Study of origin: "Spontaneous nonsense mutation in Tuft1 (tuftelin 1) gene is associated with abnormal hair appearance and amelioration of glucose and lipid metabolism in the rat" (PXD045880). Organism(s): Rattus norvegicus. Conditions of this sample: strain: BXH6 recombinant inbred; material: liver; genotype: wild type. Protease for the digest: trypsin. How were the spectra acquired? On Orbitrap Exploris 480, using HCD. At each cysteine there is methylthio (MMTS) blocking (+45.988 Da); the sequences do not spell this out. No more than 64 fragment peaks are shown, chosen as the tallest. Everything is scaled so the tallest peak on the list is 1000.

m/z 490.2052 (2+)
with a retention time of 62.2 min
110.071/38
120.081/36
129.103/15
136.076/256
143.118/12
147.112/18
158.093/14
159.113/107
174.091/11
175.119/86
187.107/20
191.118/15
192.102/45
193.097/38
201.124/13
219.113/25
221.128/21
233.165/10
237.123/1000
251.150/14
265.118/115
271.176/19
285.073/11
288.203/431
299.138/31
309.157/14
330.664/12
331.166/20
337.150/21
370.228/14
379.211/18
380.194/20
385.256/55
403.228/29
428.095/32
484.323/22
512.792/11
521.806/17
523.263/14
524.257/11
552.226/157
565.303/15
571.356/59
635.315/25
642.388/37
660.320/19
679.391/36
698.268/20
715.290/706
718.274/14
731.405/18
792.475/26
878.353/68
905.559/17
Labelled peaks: imm. Y at 136.076; y1-NH3 at 158.093; y1 at 175.119; a2 at 237.123; b2 at 265.118; y2-NH3 at 271.176; y2 at 288.203; y3 at 403.228; internal-YCD at 428.095; y4 at 552.226; y5-NH3 at 698.268; y5 at 715.290; y6 at 878.353
Matches:
* TYYCDLR (0.99)
Modified residues: only the fixed ones
Formula: C42H62N10O13S2
Precursor mass error: +2.0 ppm
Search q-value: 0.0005
Protein match: Mitochondrial carrier 2 (Mtch2, A0A8I6AK45)
Location: 412-418
Protein's organism: Rattus norvegicus
Residues whose order the peaks leave open: none